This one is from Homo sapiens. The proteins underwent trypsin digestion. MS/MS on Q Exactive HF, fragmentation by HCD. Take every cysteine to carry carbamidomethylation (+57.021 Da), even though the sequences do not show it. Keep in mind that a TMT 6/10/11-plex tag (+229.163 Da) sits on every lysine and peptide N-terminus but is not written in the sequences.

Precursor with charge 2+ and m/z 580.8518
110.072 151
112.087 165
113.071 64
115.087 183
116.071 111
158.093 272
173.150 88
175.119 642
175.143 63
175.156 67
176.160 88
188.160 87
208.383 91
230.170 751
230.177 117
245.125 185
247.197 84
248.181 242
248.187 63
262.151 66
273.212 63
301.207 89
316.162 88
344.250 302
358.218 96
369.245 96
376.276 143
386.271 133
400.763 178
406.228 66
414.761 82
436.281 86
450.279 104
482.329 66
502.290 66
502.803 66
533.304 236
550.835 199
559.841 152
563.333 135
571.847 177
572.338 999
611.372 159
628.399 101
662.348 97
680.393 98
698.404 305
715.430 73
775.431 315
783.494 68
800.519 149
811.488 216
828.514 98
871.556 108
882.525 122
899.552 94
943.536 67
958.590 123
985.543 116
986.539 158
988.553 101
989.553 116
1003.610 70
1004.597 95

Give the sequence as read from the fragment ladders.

Neutral mass 1159.689 Da (precursor m/z 580.8518, 2+).

y ions read from the C-terminal end; the starting point is water plus a proton (19.018):
y1 175.119: +156.101 = R
y2 262.151: +87.032 = S
y(n) 533.304: +271.153 = residues not identified by this step
y(n) 662.348: +129.044 = E
y(n) 775.431: +113.083 = L/I
Taking the last y ion from MH+ leaves 385.27 = R with the terminal +229.16

b series (read from the N-terminus; start 1.007, a proton):
b1 386.271: +385.264 = R with the terminal +229.16
b3 628.399: +242.128 = tentatively E + L/I, order unknown
b4 715.430: +87.031 = S
b5 828.514: +113.084 = L/I
b6 899.552: +71.038 = A
The last b ion falls 243.13 short of MH+ minus water, which corresponds to tentatively R + S, order unknown

The assignment is RLESLASR, and calculation gives its mass as 1159.688 Da. Telling L from I takes more than these masses.

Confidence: high
Labelled peaks:
| m/z | ion |
|---|---|
| 572.338 | parent-NH3++ |
| 230.170 | tag ion |
| 175.119 | y1 |
| 775.431 | y7 |
| 698.404 | b4-NH3 |
| 158.093 | y1-NH3 |
| 533.304 | y5 |
| 811.488 | b5-NH3 |
| 245.125 | y2-NH3 |
| 571.847 | parent-H2O++ |
| 112.087 | immonium R-NH3 |
| 611.372 | b3-NH3 |
| 800.519 | a5 |
| 386.271 | b1 |
| 882.525 | b6-NH3 |
| 871.556 | a6 |
| 450.279 | b6++ |
| 628.399 | b3 |
| 828.514 | b5 |
| 662.348 | y6 |
| 358.218 | b4++ |
| 899.552 | b6 |
| 316.162 | y3-NH3 |
| 414.761 | b5++ |
| 715.430 | b4 |
| 262.151 | y2 |
| 482.329 | b2-NH3 |